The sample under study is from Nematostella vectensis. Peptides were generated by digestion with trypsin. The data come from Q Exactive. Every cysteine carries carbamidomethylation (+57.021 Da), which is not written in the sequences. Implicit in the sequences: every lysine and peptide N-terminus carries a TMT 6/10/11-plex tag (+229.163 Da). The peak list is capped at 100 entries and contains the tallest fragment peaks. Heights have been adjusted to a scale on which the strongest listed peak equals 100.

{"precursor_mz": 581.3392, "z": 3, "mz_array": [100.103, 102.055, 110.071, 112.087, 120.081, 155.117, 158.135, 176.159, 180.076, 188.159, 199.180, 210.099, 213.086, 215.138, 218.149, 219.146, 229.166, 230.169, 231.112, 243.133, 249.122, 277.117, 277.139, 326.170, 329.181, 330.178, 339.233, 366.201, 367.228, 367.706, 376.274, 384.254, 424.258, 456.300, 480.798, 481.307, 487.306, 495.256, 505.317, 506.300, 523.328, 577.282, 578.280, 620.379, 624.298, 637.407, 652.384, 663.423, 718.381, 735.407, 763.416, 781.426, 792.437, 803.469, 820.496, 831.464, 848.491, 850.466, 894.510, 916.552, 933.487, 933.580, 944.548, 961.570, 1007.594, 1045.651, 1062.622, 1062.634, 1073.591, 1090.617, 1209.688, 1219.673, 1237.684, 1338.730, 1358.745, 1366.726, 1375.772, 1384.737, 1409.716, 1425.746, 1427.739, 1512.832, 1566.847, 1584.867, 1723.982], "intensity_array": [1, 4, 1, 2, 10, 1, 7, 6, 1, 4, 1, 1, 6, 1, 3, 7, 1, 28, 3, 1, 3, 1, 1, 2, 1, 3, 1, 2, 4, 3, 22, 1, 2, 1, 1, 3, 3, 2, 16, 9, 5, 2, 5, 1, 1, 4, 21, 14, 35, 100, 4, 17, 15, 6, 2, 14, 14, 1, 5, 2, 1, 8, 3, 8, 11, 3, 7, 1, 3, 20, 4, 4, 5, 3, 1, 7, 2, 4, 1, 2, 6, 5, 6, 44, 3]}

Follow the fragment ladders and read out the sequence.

From precursor m/z 581.3392 and charge 3+, the neutral mass comes to 1740.996 Da.

y series read C-terminus first; origin at water plus a proton (19.018):
y1 376.274: +357.256 = K(+229.16)
y2 505.317: +129.043 = E
y3 652.384: +147.067 = F
y4 781.426: +129.042 = E
y5 894.510: +113.084 = L/I
y6 1007.594: +113.084 = L/I
y8 1219.673: +212.079 = perhaps D + P (order unknown)
y9 1375.772: +156.099 = R
From the last y ion to the whole peptide (MH+): 366.23 = H with the terminal +229.16

We read the b series from the N-terminus, starting from a proton (1.007):
b1 367.228: +366.221 = H with the terminal +229.16
b2 523.328: +156.100 = R
b3 620.379: +97.051 = P
b4 735.407: +115.028 = D
b5 848.491: +113.084 = L/I
b6 961.570: +113.079 = L/I
b7 1090.617: +129.047 = E
b8 1237.684: +147.067 = F
b9 1366.726: +129.042 = E
Taking water and the last b ion from MH+ leaves 357.27 = K(+229.16)

We match the spectrum to HRPDLIEFEK, calculated mass 1740.993 Da. Caveat: nothing in these steps tells L from I.

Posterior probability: 99%
Assignments:
102.055 → E immonium
110.071 → H immonium
112.087 → R-NH3 immonium
120.081 → F immonium
213.086 → int(PD)
215.138 → int(IE-CO)
230.169 → whole tag
243.133 → int(IE)
249.122 → int(EF-CO)
277.117 → int(EF)
326.170 → int(PDL)
339.233 → a1+
367.228 → b1+
376.274 → y1+
487.306 → y2-H2O+
505.317 → y2+
506.300 → b2-NH3+
523.328 → b2+
620.379 → b3+
652.384 → y3+
718.381 → b4-NH3+
735.407 → b4+
763.416 → y4-H2O+
781.426 → y4+
820.496 → a5+
831.464 → b5-NH3+
848.491 → b5+
894.510 → y5+
933.580 → a6+
944.548 → b6-NH3+
961.570 → b6+
1007.594 → y6+
1062.622 → a7+
1073.591 → b7-NH3+
1090.617 → b7+
1209.688 → a8+
1219.673 → y8+
1237.684 → b8+
1338.730 → a9+
1358.745 → y9-NH3+
1366.726 → b9+
1375.772 → y9+